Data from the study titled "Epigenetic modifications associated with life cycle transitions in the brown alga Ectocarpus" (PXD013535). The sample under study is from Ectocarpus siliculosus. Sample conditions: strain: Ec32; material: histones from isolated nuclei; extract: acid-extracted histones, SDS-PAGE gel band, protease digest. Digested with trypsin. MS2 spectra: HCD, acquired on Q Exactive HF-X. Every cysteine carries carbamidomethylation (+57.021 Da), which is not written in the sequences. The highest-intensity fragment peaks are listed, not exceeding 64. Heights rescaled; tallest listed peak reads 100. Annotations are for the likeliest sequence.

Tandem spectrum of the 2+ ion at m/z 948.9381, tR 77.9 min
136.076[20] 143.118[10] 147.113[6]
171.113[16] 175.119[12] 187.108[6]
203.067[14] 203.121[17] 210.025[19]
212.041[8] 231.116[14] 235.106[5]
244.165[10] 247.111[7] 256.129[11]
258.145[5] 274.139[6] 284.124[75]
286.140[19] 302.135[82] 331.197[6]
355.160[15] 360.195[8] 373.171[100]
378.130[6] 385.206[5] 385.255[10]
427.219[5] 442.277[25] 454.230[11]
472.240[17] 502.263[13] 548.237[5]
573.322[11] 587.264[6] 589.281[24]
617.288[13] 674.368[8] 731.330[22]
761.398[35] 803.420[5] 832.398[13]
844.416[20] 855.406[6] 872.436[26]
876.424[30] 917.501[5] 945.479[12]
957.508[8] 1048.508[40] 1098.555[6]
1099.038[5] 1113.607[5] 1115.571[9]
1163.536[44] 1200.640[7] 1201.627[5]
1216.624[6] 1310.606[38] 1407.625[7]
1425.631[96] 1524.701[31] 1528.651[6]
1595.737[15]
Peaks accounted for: 175.12 is y1 +R, 385.26 is y3 +PL, 442.28 is y4 +G, 573.32 is y5 +M, 674.37 is y6 +T, 761.40 is y7 +S, 876.42 is y8 +D, 1048.51 is y10 +TA, 1163.54 is y11 +D, 1310.61 is y12 +F, 1425.63 is y13 +D, 1524.70 is y14 +V, 1595.74 is y15 +A, 203.07 is b2 +DS, 302.14 is b3 +V, 373.17 is b4 +A, 472.24 is b5 +V, 587.26 is b6 +D, 1407.63 is y13-H2O, 284.12 is b3-H2O, 355.16 is b4-H2O, 454.23 is b5-H2O, 274.14 is a3, 143.12 is VA-CO internal, 171.11 is VA internal, 187.11 is SV internal, 258.15 is SVA internal, 286.14 is AVD internal, 378.13 is DFD internal, 385.21 is VAVD internal
Likeliest peptide: DSVAVDFDTADSTMGPLR
Assignment confidence: almost certain
Modifications: none
Formula: C79H125N21O31S
Calculated monoisotopic mass: 1895.8571 Da
Error: +2.4 ppm
Matched intensity: 69%
Bonds covered: 14 of 17
From protein: Adhesin domain-containing protein (Esi_0024_0144, D8LJ91)
Organism: Ectocarpus siliculosus
Precursor neutral mass: 1895.862 Da
Residues the ladder does not order: D1-S2, T9-A10, P16-L17